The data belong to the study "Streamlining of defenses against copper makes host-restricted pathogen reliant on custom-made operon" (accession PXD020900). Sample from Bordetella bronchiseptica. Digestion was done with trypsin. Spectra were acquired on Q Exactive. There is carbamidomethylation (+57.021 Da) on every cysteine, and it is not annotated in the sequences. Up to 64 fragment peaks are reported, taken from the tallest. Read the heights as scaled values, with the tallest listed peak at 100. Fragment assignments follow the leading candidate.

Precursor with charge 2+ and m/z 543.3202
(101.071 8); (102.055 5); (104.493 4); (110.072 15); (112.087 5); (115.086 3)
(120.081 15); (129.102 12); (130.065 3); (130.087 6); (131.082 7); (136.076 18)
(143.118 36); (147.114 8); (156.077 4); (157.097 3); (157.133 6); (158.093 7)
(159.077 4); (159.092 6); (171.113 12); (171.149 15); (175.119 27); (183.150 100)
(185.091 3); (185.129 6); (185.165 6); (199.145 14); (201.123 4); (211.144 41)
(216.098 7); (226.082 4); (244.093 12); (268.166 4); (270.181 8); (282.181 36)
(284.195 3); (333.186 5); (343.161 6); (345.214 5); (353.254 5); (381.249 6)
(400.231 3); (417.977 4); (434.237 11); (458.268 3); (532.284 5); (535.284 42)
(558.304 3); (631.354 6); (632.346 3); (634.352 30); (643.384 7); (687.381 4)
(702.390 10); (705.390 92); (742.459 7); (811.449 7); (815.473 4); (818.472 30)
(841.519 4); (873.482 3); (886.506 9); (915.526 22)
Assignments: 175.119 y1 +R; 333.186 y3 +AS; 434.237 y4 +T; 535.284 y5 +T; 634.352 y6 +V; 705.390 y7 +A; 818.472 y8 +L; 915.526 y9 +P; 458.268 y9++; 171.113 b2 +AV; 268.166 b3 +P; 381.249 b4 +L; 158.093 y1-NH3; 687.381 y7-H2O; 143.118 a2; 353.254 a4; 131.082 internal-AS-CO; 157.133 internal-LA-CO; 159.077 internal-AS; 183.150 internal-PL-CO; 185.129 internal-LA; 201.123 internal-VT; 211.144 internal-PL; 282.181 internal-PLA; 284.195 internal-LAV; 112.087 imm R-NH3
Best candidate: AVPLAVTTASR
Certainty: 99%
Theoretical neutral mass: 1084.6241 Da | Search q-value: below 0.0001 | Source protein: Tripartite tricarboxylate transporter family receptor (L490_4783, A0ABR4RFU4) | Species: Bordetella bronchiseptica | Precursor neutral mass: 1084.626 Da | Order not shown by the fragments: A1-V2, A9-S10